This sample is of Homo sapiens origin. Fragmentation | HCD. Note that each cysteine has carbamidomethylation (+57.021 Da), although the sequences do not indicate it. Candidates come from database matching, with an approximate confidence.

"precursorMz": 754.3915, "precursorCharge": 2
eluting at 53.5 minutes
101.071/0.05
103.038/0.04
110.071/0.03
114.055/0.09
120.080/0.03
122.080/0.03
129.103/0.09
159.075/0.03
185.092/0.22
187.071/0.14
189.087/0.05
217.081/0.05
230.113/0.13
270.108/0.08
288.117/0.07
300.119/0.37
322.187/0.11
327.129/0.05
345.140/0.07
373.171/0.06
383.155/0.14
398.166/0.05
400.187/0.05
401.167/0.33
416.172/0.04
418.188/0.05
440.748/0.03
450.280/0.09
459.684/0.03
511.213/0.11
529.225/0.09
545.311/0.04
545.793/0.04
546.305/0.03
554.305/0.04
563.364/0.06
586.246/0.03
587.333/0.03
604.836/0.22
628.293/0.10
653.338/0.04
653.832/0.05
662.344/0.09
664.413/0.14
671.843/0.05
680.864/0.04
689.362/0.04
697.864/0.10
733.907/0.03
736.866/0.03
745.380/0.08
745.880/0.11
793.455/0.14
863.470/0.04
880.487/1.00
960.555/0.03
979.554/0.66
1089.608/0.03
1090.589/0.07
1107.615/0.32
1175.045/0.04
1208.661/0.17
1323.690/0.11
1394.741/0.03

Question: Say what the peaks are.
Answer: 322.187 is y2 +RF, 450.280 is y3 +K, 563.364 is y4 +L, 664.413 is y5 +T, 793.455 is y6 +E, 880.487 is y7 +S, 440.748 is y7^2, 979.554 is y8 +V, 1107.615 is y9 +Q, 554.305 is y9^2, 1208.661 is y10 +T, 604.836 is y10^2, 1323.690 is y11 +D, 662.344 is y11^2, 697.864 is y12^2 +A, 114.055 is b1 +(+42.01)-A, 185.092 is b2 +A, 300.119 is b3 +D, 401.167 is b4 +T, 529.225 is b5 +Q, 628.293 is b6 +V, 863.470 is y7-17, 1089.608 is y9-18, 1090.589 is y9-17, 545.311 is y9-18^2, 545.793 is y9-17^2, 653.338 is y11-18^2, 653.832 is y11-17^2, 383.155 is b4-18, 511.213 is b5-18, 373.171 is a4, 745.380 is precursor-18^2, 745.880 is precursor-17^2, 159.075 is internal AD-28, 187.071 is internal AD, 189.087 is internal DT-28, 217.081 is internal DT, 230.113 is internal TQ, 270.108 is internal ADT-18, 288.117 is internal ADT, 327.129 is internal DTQ-18, 345.140 is internal DTQ, 101.071 is immonium Q, 120.080 is immonium F

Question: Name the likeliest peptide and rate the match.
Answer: (+42.01)-AADTQVSETLKRF 0.99

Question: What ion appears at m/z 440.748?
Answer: The signal at m/z 440.748 is annotated y7^2: the last 7 residues (SETLKRF), charge 2+.

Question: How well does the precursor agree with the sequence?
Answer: The error is +0.4 ppm, given a calculated m/z of 754.3912.

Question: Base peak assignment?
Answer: For m/z 880.487, the assignment is y7: the last 7 residues (SETLKRF), charge 1+.